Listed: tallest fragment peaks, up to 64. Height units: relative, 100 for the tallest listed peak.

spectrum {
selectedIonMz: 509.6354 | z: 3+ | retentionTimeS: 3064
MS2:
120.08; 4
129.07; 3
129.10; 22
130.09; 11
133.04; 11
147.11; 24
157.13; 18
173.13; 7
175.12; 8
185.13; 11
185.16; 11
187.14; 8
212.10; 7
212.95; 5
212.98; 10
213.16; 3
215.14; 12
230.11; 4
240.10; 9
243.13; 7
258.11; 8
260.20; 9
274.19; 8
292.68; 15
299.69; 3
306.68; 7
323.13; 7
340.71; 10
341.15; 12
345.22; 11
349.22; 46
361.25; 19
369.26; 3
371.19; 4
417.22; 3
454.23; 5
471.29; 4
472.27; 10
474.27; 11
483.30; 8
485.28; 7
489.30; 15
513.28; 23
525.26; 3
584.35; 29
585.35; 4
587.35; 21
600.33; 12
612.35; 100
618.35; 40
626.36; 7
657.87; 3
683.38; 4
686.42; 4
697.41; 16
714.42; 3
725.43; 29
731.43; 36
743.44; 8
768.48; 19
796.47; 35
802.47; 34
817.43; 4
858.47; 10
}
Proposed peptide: VIRNELALEQTLK 0.50; else VLRNELALEQTLK 0.50
Neutral mass: 1525.884 Da
Identified fragments for the first candidate: 129.10: y1-H2O, 130.09: y1-NH3, 147.11: y1, 157.13: int. LA-CO, 185.13: int. LA, 185.16: a2, 187.14: int. TL-CO, 212.10: int. QT-H2O, 213.16: b2, 215.14: int. TL, 230.11: int. QT, 240.10: int. EQ-H2O, 243.13: int. EL, 258.11: int. EQ, 260.20: y2, 306.68: b5^2+, 361.25: y3, 369.26: b3, 371.19: int. LEQ, 471.29: y4-H2O, 472.27: y4-NH3, 483.30: b4, 489.30: y4, 513.28: int. IRNE, 584.35: a5, 600.33: y5-H2O, 612.35: b5, 618.35: y5, 657.87: y11^2+, 714.42: y12^2+, 725.43: b6, 731.43: y6, 768.48: a7, 796.47: b7, 802.47: y7

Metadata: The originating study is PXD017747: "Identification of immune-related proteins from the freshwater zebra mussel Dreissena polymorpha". Species sampled: Dreissena polymorpha. The proteins underwent trypsin digestion. Tandem mass spectra were obtained on Q Exactive HF.